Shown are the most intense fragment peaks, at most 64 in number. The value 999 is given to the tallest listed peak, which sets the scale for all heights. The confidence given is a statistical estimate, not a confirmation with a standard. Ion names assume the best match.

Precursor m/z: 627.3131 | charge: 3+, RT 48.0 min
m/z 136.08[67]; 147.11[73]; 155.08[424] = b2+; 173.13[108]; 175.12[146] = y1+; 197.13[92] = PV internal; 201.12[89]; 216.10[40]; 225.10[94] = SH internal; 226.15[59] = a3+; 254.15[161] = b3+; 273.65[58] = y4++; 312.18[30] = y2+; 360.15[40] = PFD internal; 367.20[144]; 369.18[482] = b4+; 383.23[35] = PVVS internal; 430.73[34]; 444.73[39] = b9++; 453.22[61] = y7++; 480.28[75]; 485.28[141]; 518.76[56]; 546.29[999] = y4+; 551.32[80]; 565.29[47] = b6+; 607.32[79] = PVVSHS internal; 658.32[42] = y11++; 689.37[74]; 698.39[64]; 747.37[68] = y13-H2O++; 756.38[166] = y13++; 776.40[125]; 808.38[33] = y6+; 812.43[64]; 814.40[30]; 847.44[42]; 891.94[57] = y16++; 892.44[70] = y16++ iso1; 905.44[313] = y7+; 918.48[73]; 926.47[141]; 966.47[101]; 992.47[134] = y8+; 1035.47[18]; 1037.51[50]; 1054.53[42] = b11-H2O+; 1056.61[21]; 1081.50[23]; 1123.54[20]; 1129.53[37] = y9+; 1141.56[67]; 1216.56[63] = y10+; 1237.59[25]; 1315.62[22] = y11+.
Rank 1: PGVDPVVSHSPFDPHHR
Match probability: 0.99
Modifications: none
Molecular formula: C84H122N26O24
Calculated mass: 1878.9125 Da
Cleavages seen: 13 of 16
Source protein: Nuclear receptor corepressor 1 (Ncor1, Q5RIM6)
Observed mass: 1878.917 Da
Cleavage: one end was not made by the enzyme
Residues the ladder does not order: P5-V6, F12-D13, P14-H15

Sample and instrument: This one is from Mus musculus. Cleavage enzyme: trypsin. MS2 spectra: HCD, acquired on Q Exactive HF-X.